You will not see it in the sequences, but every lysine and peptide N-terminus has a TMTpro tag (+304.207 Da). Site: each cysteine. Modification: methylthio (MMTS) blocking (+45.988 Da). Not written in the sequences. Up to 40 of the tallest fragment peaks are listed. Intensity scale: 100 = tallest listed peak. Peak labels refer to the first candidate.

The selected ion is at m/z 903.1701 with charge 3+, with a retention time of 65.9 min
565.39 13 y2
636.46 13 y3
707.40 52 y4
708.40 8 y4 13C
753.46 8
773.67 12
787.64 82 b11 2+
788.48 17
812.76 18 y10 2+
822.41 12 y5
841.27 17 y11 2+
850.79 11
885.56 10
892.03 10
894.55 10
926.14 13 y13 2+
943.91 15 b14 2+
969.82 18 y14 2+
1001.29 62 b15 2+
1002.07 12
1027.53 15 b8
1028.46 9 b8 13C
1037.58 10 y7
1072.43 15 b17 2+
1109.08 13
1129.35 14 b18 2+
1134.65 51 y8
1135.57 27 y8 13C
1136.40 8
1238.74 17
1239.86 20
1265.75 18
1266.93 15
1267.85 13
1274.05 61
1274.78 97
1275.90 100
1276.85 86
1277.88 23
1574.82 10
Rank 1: GGGFFSGLGGKPSQDAANK [99%]
Chemical formula: C102[13C]21H194N26[15N]6O35
Precursor mass error: -1.0 ppm
Bonds covered: 11 of 18
Protein: Nuclear pore complex protein Nup214 (NUP214, P35658)
Measured neutral mass: 2706.488 Da

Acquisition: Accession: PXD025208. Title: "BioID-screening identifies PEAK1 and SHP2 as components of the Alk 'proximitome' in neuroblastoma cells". This one is from Homo sapiens. Recorded for this sample: strain: neuroblastoma cell line expressing inducible ALK-BirA*; material: cells; extract: streptavidin pull-down of biotinylated proteins. The peptides come from proteins digested with trypsin. The fragmentation method was CID, and the measurements were made on Orbitrap Fusion Lumos. Expect fragment mass errors of up to 0.5 m/z.